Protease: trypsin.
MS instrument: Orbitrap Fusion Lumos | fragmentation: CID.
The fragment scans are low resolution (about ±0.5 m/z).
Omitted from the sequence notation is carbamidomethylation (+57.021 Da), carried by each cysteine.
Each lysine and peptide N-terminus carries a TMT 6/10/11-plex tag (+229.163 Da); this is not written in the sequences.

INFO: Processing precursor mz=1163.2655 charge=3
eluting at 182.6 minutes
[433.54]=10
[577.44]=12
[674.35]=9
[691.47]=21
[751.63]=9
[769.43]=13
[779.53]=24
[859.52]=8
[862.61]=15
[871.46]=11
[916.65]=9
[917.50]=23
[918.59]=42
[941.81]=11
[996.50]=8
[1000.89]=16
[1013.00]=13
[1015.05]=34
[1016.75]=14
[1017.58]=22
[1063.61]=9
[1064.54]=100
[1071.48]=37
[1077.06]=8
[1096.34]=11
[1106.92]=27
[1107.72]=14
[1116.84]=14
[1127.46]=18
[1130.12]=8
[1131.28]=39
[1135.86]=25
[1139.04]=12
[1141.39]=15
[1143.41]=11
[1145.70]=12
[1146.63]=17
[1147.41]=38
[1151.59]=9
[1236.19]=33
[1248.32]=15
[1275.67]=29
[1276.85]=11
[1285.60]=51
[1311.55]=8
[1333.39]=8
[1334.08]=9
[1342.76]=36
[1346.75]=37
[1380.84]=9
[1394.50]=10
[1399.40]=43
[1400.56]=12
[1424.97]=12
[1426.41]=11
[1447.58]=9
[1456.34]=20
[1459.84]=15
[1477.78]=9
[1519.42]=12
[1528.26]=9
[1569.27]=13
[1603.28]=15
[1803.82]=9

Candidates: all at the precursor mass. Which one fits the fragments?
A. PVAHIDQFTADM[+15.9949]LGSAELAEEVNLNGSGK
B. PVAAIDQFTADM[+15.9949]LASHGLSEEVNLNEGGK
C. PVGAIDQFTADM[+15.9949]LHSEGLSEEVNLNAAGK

Option A.

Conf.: firm
Explained peaks:
577.44  y4
674.35  y5-NH3 or y11^2
691.47  y5
862.61  b6 or b14-H2O^2
871.46  b14^2
918.59  y7
1015.05  b17^2
1017.58  y8
1071.48  b18^2
1146.63  y9
1236.19  b21^2
1275.67  y10
1276.85  y10+i
1285.60  b22^2
1342.76  b23^2
1346.75  y11
1399.40  b24^2
1456.34  b25^2
1459.84  y12
1519.42  b27-H2O^2
1528.26  b27^2
1803.82  y16